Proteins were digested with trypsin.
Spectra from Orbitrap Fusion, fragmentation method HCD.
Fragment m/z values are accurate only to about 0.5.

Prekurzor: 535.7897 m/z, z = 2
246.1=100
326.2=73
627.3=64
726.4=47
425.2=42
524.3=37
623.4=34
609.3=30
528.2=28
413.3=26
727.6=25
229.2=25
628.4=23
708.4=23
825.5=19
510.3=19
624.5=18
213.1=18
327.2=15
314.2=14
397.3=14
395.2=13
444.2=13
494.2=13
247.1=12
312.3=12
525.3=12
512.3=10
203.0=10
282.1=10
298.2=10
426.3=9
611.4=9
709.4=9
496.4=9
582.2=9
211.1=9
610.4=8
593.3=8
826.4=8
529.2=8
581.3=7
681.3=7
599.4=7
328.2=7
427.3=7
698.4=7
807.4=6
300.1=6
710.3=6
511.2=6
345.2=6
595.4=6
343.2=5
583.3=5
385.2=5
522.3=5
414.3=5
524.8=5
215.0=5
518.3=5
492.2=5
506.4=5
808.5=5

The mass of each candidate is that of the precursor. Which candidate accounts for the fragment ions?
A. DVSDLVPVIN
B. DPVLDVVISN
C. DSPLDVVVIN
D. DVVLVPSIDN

C
Matched ions (b and y): 5 for A, 3 for B, 10 for C and 5 for D.

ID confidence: secure, 99%
Explained peaks: 246.1 [y2] | 627.3 [b6] | 726.4 [b7] | 609.3 [b6-H2O] | 528.2 [b5] | 413.3 [b4] | 229.2 [y2-NH3] | 628.4 [b6 isotope] | 708.4 [b7-H2O] | 825.5 [b8] | 510.3 [b5-H2O] | 395.2 [b4-H2O] | 444.2 [y4] | 203.0 [b2] | 282.1 [b3-H2O] | 709.4 [b7-H2O isotope] | 610.4 [b6-H2O isotope] | 826.4 [b8 isotope] | 529.2 [b5 isotope] | 599.4 [a6] | 698.4 [a7] | 807.4 [b8-H2O] | 300.1 [b3] | 511.2 [b5-H2O isotope] | 345.2 [y3] | 385.2 [a4] | 414.3 [b4 isotope]